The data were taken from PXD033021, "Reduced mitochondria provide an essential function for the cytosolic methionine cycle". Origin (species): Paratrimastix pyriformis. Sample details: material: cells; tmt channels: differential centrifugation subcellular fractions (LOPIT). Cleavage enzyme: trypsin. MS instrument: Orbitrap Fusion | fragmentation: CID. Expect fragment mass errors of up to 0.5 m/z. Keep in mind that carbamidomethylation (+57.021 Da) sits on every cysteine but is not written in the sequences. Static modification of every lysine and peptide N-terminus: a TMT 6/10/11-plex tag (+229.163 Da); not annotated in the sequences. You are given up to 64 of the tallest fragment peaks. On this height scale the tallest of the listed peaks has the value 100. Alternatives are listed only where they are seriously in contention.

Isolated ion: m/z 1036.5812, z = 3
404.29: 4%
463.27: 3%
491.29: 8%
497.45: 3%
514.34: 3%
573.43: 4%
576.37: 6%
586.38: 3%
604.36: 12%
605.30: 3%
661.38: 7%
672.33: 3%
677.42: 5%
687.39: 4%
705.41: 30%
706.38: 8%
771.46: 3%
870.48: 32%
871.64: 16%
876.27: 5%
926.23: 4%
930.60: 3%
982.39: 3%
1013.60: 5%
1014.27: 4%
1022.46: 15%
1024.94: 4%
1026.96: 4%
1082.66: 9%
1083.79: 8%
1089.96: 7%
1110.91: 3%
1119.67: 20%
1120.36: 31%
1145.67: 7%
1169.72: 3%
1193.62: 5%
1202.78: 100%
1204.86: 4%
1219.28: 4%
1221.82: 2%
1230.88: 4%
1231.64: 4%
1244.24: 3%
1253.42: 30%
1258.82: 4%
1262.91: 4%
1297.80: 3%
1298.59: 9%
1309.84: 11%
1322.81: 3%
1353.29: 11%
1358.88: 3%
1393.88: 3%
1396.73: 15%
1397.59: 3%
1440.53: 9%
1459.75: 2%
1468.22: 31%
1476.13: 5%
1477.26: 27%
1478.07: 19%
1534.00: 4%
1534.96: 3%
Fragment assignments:
b2: 404.29
a3: 463.27
b3: 491.29
y4: 514.34
a4: 576.37
b4-H2O: 586.38
b4: 604.36
b4 iso1: 605.30
y6: 672.33
a5: 677.42
b5-H2O: 687.39
b5: 705.41
b5 iso1: 706.38
y7: 771.46
y8: 870.48
y8 iso1: 871.64
b7: 930.60
b19 2+: 1013.60
y10: 1082.66
y10 iso1: 1083.79
b21 2+: 1119.67
b10: 1145.67
b11: 1258.82
b25 2+: 1297.80
y12-NH3: 1322.81
b13-H2O or y28 2+: 1396.73
ID: SSSLTPQSGAIVGGLLATRPDVVSAPIER
Estimated confidence: 0.99
Alternatives: -
PTMs: only the fixed ones
Chemical formula: C132[13C]4H232N37[15N]O44
Calculated mass: 3106.7189 Da
Matched intensity: 36%
Backbone bonds with an ion: 12 of 28
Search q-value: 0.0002
From protein: Ubiquitinconjugating enzyme subfamily protein (PAPYR_6789, A0ABQ8UK41)
Residues: 1089-1117
Precursor neutral mass: 3106.722 Da